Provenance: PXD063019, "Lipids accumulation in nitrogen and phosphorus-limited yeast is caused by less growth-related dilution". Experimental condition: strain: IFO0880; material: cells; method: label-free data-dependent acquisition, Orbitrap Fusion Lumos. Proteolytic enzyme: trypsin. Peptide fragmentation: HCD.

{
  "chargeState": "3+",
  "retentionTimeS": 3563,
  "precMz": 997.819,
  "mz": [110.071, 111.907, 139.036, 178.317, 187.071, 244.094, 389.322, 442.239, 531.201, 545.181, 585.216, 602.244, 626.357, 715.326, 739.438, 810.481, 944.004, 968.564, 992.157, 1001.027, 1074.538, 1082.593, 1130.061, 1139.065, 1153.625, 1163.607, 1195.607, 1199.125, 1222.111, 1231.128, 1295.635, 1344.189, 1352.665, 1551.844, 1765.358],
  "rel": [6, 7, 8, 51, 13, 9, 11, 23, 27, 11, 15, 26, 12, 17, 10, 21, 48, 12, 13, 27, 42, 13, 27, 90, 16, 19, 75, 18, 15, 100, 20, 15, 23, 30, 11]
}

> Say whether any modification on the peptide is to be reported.
Yes, modified as follows: oxidation on M9.

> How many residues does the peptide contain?
The peptide is 29 residues long.

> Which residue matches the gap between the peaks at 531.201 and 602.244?
The two peaks differ by 71.043; this matches alanine (A), residue mass 71.037.

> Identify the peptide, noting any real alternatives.
DATNEALEM(+15.99)NPTHPTSLANSAALALHTGK
Probability: 0.99

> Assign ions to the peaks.
Imm-H = 110.071; b2 = 187.071; int. NE = 244.094; y4 = 442.239; b5 = 531.201; b6-NH3 = 585.216; b6 = 602.244; y6 = 626.357; b7 = 715.326; y7 = 739.438; y8 = 810.481; y19++ = 944.004; y20++ = 1001.027; y21++ = 1074.538; y11 = 1082.593; y22-H2O++ = 1130.061; y22++ = 1139.065; y12 = 1153.625; y23-CH4SO++ = 1163.607; y23++ = 1195.607; y24-CH4SO++ = 1199.125; y24-H2O++ = 1222.111; y24++ = 1231.128; y25++ = 1295.635; y26++ = 1352.665; y16 = 1551.844

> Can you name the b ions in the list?
b2, b5, b6 and b7.

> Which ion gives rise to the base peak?
Ion: y24++. m/z: 1231.128. Corresponds to the last 24 residues (ALEMNPTHPTSLANSAALALHTGK), charge 2+.

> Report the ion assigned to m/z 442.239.
Peak at m/z 442.239, assigned y4: the last 4 residues (HTGK), charge 1+.